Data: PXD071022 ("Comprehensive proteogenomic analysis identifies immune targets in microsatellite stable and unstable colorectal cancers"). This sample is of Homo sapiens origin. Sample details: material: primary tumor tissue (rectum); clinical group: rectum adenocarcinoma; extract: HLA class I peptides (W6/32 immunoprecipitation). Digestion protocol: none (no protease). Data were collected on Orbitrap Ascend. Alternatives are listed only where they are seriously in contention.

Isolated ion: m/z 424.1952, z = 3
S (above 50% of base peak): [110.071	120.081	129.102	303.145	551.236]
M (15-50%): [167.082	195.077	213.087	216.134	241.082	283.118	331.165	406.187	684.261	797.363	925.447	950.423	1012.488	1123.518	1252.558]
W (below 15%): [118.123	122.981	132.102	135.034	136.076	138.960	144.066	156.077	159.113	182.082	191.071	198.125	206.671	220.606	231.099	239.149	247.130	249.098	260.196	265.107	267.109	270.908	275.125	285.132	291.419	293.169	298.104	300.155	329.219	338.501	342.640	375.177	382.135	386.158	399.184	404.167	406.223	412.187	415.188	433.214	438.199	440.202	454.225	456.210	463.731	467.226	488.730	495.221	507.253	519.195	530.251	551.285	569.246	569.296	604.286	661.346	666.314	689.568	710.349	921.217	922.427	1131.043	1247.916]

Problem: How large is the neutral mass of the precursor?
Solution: M = (m/z − 1.00728) × 3 = 1269.564 Da.

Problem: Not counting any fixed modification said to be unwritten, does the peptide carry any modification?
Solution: No, none to report.

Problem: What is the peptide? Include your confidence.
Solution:
1. EESKIDEHHF | 0.99

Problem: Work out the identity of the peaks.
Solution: 110.07 = Imm-H | 120.08 = Imm-F | 198.13 = int. SK-H2O | 216.13 = int. SK | 220.61 = y3 2+ | 231.10 = a2 | 241.08 = b2-H2O | 247.13 = int. HH-CO | 249.10 = int. EH-H2O | 267.11 = int. EH | 275.13 = int. HH | 285.13 = y4 2+ | 303.15 = y2 | 329.22 = int. SKI | 342.64 = y5 2+ | 382.14 = int. DEH | 386.16 = int. EHH-H2O | 399.18 = y6 2+ | 404.17 = int. EHH | 440.20 = y3 | 454.23 = y7-H2O 2+ | 456.21 = b4-H2O | 495.22 = int. IDEH | 519.20 = int. DEHH | 551.24 = y4-H2O | 569.25 = y4 | 569.30 = b5-H2O | 684.26 = y5 | 797.36 = y6 | 925.45 = y7 | 950.42 = b8-H2O | 1012.49 = y8 | 1123.52 = y9-H2O